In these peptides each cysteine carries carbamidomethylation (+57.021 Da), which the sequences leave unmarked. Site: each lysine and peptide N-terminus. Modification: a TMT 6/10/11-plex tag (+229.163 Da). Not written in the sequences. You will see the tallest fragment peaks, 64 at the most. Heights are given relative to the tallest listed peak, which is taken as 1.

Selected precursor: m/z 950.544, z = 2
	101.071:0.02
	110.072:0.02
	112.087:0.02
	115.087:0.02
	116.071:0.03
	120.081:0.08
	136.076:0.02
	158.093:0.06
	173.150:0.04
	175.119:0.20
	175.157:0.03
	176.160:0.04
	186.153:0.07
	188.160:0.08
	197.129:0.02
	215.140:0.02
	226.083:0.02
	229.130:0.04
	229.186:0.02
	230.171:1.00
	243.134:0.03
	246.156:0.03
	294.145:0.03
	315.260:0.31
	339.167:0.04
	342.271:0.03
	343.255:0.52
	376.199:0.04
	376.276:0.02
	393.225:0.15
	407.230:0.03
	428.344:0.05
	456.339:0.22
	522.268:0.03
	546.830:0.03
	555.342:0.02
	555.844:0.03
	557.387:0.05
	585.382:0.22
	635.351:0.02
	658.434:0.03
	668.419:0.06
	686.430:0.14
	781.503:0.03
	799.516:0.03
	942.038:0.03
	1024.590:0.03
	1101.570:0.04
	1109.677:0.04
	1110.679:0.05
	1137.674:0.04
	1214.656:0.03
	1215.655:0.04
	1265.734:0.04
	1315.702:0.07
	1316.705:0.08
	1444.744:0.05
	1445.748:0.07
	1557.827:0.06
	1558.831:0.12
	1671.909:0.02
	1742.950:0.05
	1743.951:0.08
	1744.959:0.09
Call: LLETID(-18.01)QLQLEFAR
Reliability: 0.90
Not ruled out: none in contention
Mods: dehydration on D6 | Calculated monoisotopic mass: 1899.0669 Da | Precursor neutral mass: 1899.073 Da
Annotation:
101.071,Q immonium
112.087,R-NH3 immonium
120.081,F immonium
158.093,y1-NH3
175.119,y1
197.129,internal TI-H2O
215.140,internal TI
226.083,internal D(-18.01)Q
229.130,y2-NH3
230.171,tag ion
243.134,internal LE
246.156,y2
315.260,a1
339.167,internal ID(-18.01)Q
343.255,b1
376.199,y3-NH3
393.225,y3
428.344,a2
456.339,b2
522.268,y4
557.387,a3
585.382,b3
635.351,y5
658.434,a4
668.419,b4-H2O
686.430,b4
781.503,b5-H2O
799.516,b5
1024.590,b7
1101.570,y9
1109.677,a8
1110.679,a8 isotope
1137.674,b8
1214.656,y10
1215.655,y10 isotope
1265.734,b9
1315.702,y11
1316.705,y11 isotope
1444.744,y12
1445.748,y12 isotope
1557.827,y13

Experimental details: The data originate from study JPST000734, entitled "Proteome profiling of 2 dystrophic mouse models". The sample derives from Mus musculus. Conditions of this sample: strain: C57BL/6 background; material: tibialis anterior muscle; health: mixed: healthy and Duchenne muscular dystrophy models; time: 16 weeks of age; multiplexed genotypes: wild type, mdx, mdx52 (3 mice each); fraction: IEF fraction 49. The protease used was trypsin. Acquisition: HCD on Q Exactive.